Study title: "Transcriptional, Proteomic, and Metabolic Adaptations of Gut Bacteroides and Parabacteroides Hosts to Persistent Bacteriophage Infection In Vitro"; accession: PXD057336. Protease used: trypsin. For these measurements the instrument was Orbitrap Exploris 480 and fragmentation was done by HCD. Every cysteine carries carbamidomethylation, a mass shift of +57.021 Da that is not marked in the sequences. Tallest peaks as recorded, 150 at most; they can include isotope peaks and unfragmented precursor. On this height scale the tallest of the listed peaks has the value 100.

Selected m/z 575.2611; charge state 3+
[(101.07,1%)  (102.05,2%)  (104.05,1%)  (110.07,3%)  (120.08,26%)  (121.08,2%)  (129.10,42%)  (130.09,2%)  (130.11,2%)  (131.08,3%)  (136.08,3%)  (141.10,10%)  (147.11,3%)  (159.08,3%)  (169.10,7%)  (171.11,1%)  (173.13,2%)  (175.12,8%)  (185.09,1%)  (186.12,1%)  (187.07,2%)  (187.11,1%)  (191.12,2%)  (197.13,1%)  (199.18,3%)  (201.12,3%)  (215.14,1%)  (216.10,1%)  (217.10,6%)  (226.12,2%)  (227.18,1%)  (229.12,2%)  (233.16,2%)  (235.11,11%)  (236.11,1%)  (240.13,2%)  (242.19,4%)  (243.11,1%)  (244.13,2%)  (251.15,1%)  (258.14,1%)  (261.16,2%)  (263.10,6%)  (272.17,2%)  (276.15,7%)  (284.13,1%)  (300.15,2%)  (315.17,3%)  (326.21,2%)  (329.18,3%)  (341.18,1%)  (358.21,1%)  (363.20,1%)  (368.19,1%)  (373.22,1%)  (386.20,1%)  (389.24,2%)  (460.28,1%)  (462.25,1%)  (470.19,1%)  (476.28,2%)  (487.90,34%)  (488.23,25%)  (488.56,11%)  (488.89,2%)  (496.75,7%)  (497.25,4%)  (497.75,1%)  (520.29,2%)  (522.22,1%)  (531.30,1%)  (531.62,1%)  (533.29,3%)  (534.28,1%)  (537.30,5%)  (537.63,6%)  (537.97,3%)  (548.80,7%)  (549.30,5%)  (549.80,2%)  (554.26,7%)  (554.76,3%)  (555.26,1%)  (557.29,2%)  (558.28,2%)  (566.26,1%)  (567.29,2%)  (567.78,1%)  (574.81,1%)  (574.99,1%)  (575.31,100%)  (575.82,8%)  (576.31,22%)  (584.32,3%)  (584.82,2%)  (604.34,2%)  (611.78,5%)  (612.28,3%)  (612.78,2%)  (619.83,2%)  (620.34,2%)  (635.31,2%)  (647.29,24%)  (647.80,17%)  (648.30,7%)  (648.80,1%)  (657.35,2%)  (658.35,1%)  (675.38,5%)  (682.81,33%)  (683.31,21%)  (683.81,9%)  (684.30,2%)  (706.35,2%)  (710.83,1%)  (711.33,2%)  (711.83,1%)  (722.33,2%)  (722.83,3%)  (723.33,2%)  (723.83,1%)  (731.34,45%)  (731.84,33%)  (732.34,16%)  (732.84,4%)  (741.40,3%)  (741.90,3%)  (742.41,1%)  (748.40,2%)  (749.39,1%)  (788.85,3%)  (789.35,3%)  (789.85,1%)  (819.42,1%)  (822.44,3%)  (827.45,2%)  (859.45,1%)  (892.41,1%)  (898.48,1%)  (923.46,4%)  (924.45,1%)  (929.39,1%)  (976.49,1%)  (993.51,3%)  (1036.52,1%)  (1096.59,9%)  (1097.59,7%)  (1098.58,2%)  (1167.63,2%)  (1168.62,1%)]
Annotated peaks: 175.12 = y1 +R; 533.29 = y4 +NLM; 496.75 = y8^2; 554.26 = y9^2 +D; 611.78 = y10^2 +D; 647.29 = y11^2 +A; 682.81 = y12^2 +A; 731.34 = y13^2 +P; 487.90 = y13^3; 788.85 = y14^2 +D; 263.10 = b2 +FD; 722.33 = y13-18^2; 722.83 = y13-17^2; 235.11 = a2; 141.10 = internal PA-28; 159.08 = internal AD-28; 169.10 = internal PA; 187.07 = internal AD; 240.13 = internal PAA; 284.13 = internal DPA; 470.19 = internal PAADD; 104.05 = imm. M; 120.08 = imm. F; 121.08 = imm. F M+1; 236.11 = a2 M+1; 488.23 = y13^3 M+1; 488.56 = y13^3 M+2; 488.89 = y13^3 M+3; 497.25 = y8^2 M+1; 497.75 = y8^2 M+2; 554.76 = y9^2 M+1; 555.26 = y9^2 M+2; 612.28 = y10^2 M+1; 612.78 = y10^2 M+2; 647.80 = y11^2 M+1; 648.30 = y11^2 M+2; 648.80 = y11^2 M+3; 683.31 = y12^2 M+1; 683.81 = y12^2 M+2; 723.33 = y13-17^2 M+1; 723.83 = y13-17^2 M+2; 731.84 = y13^2 M+1; 732.34 = y13^2 M+2; 732.84 = y13^2 M+3; 789.35 = y14^2 M+1; 789.85 = y14^2 M+2
What it could be:
  FDPAADDTSRDNLMR [99%]
Mods: none
Molecular formula: C70H110N22O27S
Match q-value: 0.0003
Measured neutral mass: 1722.761 Da
Probably mixed in: IKGSVAAPTAGLHFTPR, charge 3, m/z 574.99; its peaks: 242.19 = b2; 272.17 = y2; 373.22 = y3; 520.29 = y4; 657.35 = y5; 827.45 = y7; 898.48 = y8; 1096.59 = y10; 1167.63 = y11